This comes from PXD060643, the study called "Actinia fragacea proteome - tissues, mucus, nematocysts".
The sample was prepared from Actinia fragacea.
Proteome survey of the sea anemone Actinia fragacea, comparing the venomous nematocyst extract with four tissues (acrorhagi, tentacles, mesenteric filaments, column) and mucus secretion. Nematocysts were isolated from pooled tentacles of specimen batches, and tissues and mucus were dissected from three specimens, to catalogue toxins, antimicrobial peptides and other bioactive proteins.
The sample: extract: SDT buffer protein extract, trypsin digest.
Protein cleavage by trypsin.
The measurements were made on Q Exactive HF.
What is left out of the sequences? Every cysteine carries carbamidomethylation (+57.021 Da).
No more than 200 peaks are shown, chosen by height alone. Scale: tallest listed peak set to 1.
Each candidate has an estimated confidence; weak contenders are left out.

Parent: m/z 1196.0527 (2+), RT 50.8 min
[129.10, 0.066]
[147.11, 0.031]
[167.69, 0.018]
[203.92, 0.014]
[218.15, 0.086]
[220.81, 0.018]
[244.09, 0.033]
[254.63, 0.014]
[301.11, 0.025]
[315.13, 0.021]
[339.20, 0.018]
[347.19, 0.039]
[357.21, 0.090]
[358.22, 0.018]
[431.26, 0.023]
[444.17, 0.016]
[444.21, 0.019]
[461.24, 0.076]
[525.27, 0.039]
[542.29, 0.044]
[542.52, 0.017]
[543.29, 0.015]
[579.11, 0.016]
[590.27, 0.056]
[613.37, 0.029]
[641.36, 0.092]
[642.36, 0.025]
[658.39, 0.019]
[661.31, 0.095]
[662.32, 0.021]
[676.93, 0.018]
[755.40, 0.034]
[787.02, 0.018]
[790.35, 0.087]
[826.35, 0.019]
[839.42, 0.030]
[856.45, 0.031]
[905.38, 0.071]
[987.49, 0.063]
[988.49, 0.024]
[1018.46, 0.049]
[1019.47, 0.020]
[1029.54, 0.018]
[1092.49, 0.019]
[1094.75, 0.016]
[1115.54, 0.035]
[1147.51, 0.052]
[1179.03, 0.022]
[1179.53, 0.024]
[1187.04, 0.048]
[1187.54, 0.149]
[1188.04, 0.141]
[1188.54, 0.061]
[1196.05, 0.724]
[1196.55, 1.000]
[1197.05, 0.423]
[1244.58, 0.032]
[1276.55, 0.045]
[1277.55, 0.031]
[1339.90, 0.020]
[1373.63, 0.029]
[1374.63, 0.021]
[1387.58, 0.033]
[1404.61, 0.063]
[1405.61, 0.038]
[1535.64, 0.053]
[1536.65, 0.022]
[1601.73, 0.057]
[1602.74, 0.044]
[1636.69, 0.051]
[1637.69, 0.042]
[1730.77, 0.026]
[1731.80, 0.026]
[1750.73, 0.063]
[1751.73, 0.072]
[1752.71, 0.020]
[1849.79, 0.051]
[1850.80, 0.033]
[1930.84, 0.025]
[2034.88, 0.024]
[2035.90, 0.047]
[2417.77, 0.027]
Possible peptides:
* KLDGQVNTMQEELDEAENEAK [confident, 99%]
PTMs: none | Matched intensity: 92% | Cleavages seen: 17 of 20 | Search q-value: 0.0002 | Source protein: Myosin heavy chain, striated muscle-like isoform X1 (LOC116299520, A0A6P8IE54) | Neutral mass: 2390.091 Da
Marked peaks: y1-H2O 129.10; y1 147.11; y2 218.15; int. EN 244.09; int. DGQ 301.11; b3-H2O 339.20; y3 347.19; b3 357.21; b3 isotope 358.22; int. EAEN 444.17; y4-NH3 444.21; y4 461.24; b5-NH3 525.27; b5 542.29; b5 isotope 543.29; y5 590.27; a6 613.37; b6 641.36; b6 isotope 642.36; y6 661.31; b7 755.40; y7 790.35; b8-NH3 839.42; b8 856.45; y8 905.38; b9 987.49; b9 isotope 988.49; y9 1018.46; y9 isotope 1019.47; b10 1115.54; y10 1147.51; p-H2O^2+ 1187.04; p-NH3^2+ 1187.54; p-NH3^2+ isotope 1188.04; p-NH3^2+ 2nd isotope 1188.54; p^2+ 1196.05; p^2+ isotope 1196.55; p^2+ 2nd isotope 1197.05; b11 1244.58; y11 1276.55; y11 isotope 1277.55; b12 1373.63; b12 isotope 1374.63; y12-NH3 1387.58; y12 1404.61; y12 isotope 1405.61; y13 1535.64; y13 isotope 1536.65; b14 1601.73; b14 isotope 1602.74; y14 1636.69; y14 isotope 1637.69; b15 1730.77; y15 1750.73; y15 isotope 1751.73; y16 1849.79; y16 isotope 1850.80; b17 1930.84; y18 2034.88; y18 isotope 2035.90